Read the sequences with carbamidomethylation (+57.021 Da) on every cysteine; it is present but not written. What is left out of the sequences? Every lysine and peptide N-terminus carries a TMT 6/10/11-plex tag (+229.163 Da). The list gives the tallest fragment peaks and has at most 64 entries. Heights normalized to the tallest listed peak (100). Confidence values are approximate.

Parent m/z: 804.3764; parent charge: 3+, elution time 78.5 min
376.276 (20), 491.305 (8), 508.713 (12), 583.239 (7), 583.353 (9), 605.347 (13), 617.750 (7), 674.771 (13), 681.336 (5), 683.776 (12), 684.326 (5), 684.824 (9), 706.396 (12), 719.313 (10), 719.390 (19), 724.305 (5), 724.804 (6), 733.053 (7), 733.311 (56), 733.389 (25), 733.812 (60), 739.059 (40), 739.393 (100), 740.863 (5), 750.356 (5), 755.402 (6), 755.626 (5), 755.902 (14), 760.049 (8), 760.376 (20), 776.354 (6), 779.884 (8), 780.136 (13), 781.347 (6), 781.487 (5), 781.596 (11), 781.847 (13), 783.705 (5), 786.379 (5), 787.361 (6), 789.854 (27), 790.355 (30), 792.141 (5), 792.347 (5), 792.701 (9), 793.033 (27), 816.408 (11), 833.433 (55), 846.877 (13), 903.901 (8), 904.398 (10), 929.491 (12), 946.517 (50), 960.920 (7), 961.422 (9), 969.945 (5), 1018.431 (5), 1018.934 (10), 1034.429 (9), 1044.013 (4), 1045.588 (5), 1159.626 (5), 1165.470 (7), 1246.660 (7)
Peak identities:
m/z 376.276: y(1) +K
m/z 491.305: y(2) +D
m/z 605.347: y(3) +N
m/z 719.390: y(4) +N
m/z 833.433: y(5) +N
m/z 946.517: y(6) +I
m/z 1045.588: y(7) +V
m/z 1159.626: y(8) +N
m/z 1246.660: y(9) +S
m/z 681.336: b(3) +RNT[+79.9663]
m/z 1034.429: b(6) +S[+79.9663]SV
m/z 1165.470: b(7) +M
m/z 583.239: b(7) 2+
m/z 683.776: b(9) 2+ +SN
m/z 733.311: b(10) 2+ +V
m/z 789.854: b(11) 2+ +I
m/z 846.877: b(12) 2+ +N
m/z 903.901: b(13) 2+ +N
m/z 960.920: b(14) 2+ +N
m/z 1018.431: b(15) 2+ +D
m/z 816.408: y(5)-NH3
m/z 929.491: y(6)-NH3
m/z 583.353: b(3)-H3PO4
m/z 750.356: b(4)-H3PO4
m/z 508.713: b(6)-H2O 2+
m/z 617.750: b(8)-H2O 2+
m/z 674.771: b(9)-H2O 2+
m/z 684.326: b(10)-H3PO4 2+
m/z 724.305: b(10)-H2O 2+
m/z 724.804: b(10)-NH3 2+
m/z 740.863: b(11)-H3PO4 2+
m/z 781.347: b(11)-NH3 2+
m/z 733.812: b(10) 2+ isotope
m/z 790.355: b(11) 2+ isotope
m/z 904.398: b(13) 2+ isotope
m/z 961.422: b(14) 2+ isotope
m/z 1018.934: b(15) 2+ isotope
Proposed sequence: RNT[+79.9663]S[+79.9663]SVMSNVINNNDK
Est. probability: 0.55
Other possibilities: RNTS[+79.9663]S[+79.9663]VMSNVINNNDK, probability 0.30; RNT[+79.9663]SS[+79.9663]VMSNVINNNDK, probability 0.15
The peaks do not settle the modification site.
Protein: SNF2 helicase, putative (PF3D7_0624600, C6KT82) | Taxon: Plasmodium falciparum | Neutral mass: 2410.107 Da

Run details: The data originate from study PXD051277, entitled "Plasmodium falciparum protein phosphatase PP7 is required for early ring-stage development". Derived from Plasmodium falciparum 3D7. Experimental condition: strain: 3D7 DiCre PP7-HA:loxP; material: schizonts (saponin-lysed parasite pellet); medium: RPMI 1640 with Albumax II in human erythrocytes; extract: SMOAC phosphopeptide enrichment, basic reversed-phase fractionation; tmt channels: vehicle (DMSO) vs rapamycin-induced PP7 disruption, 5 each; fraction: fraction 4. For digestion, trypsin was used. Spectra from Orbitrap Eclipse, fragmentation method CID.